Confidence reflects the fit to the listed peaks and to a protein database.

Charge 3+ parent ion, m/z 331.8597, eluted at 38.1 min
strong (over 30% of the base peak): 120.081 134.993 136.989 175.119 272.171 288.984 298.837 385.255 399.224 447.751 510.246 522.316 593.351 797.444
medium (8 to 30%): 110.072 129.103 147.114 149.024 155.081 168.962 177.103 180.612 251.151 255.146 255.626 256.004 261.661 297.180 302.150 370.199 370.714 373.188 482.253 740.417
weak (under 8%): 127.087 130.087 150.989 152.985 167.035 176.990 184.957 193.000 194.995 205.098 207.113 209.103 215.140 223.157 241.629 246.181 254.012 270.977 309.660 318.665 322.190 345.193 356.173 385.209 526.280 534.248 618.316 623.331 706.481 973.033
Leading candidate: VPGFAHIPR
Conf.: firm, 99%
Also possible: -
PTMs: none | Elemental formula: C47H72N14O10 | Calculated mass: 992.5556 Da | Mass error: +1.7 ppm | Explained intensity: 69% | Backbone bonds with an ion: 8 of 8 | Protein: CUE domain-containing protein 2 (CUEDC2, Q9H467) | Residues: 65-73 | Neutral mass: 992.557 Da
Annotation: 175.119 -> y1 | 272.171 -> y2 | 385.255 -> y3 | 522.316 -> y4 | 261.661 -> y4++ | 593.351 -> y5 | 297.180 -> y5++ | 740.417 -> y6 | 370.714 -> y6++ | 797.444 -> y7 | 399.224 -> y7++ | 447.751 -> y8++ | 298.837 -> y8+++ | 255.146 -> y2-NH3 | 127.087 -> internal-PG-CO | 155.081 -> internal-PG | 177.103 -> internal-GF-CO | 205.098 -> internal-GF | 209.103 -> internal-AH | 223.157 -> internal-HI-CO | 251.151 -> internal-HI | 302.150 -> internal-PGF | 322.190 -> internal-AHI | 356.173 -> internal-FAH | 373.188 -> internal-PGFA | 510.246 -> internal-PGFAH | 623.331 -> internal-PGFAHI | 110.072 -> imm(H) | 120.081 -> imm(F)

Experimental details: Material from Homo sapiens was analysed. Fragment ions were generated by HCD.